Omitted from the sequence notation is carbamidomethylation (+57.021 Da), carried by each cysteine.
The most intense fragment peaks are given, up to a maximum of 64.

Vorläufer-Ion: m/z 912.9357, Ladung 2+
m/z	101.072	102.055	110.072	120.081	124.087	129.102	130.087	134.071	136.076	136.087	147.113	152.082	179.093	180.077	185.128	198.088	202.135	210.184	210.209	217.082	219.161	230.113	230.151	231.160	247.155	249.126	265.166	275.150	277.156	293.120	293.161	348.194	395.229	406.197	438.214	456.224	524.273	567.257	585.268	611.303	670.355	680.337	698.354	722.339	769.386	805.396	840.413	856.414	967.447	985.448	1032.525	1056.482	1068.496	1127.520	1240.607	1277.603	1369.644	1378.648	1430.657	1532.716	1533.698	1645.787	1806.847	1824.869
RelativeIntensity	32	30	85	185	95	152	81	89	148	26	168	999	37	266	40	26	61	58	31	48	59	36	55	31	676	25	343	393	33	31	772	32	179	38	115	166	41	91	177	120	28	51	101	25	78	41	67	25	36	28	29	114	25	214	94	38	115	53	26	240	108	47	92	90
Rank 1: (ac)-HLYEIASETQSEFTK, probability 0.80
Precursor neutral mass: 1823.857 Da
Ion assignments:
immonium Q 101.072
immonium E 102.055
immonium H 110.072
immonium F 120.081
y1-H2O+ 129.102
y1-NH3+ 130.087
immonium Y 136.076
y1+ 147.113
a1+ 152.082
b1+ 180.077
internal-IA 185.128
internal-SE 217.082
internal-TQ 230.113
y2-H2O+ 230.151
internal-FT 249.126
a2+ 265.166
b2-H2O+ 275.150
internal-LY 277.156
b2+ 293.161
y3+ 395.229
internal-LYE 406.197
b3-H2O+ 438.214
b3+ 456.224
y4+ 524.273
b4-H2O+ 567.257
b4+ 585.268
y5+ 611.303
a5+ 670.355
b5-H2O+ 680.337
b5+ 698.354
y6-NH3+ 722.339
b6+ 769.386
y7+ 840.413
b7+ 856.414
b8-H2O+ 967.447
y9+ 1056.482
b9-H2O+ 1068.496
y10+ 1127.520
y11+ 1240.607
y12+ 1369.644
b12+ 1430.657
y13+ 1532.716
y14+ 1645.787
prec+ 1824.869

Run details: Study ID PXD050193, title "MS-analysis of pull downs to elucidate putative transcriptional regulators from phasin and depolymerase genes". Biological source: Cupriavidus necator H16. Experimental condition: strain: Re2058/pCB113 (derived from H16); material: promoter pull-down eluate from crude protein extract; medium: mineral salts medium with canola oil and urea; treatment: promoter DNA pull-down. The proteins underwent trypsin digestion. Instrument used: Q Exactive HF. The software merged each recognised isotope cluster into one peak at charge 1.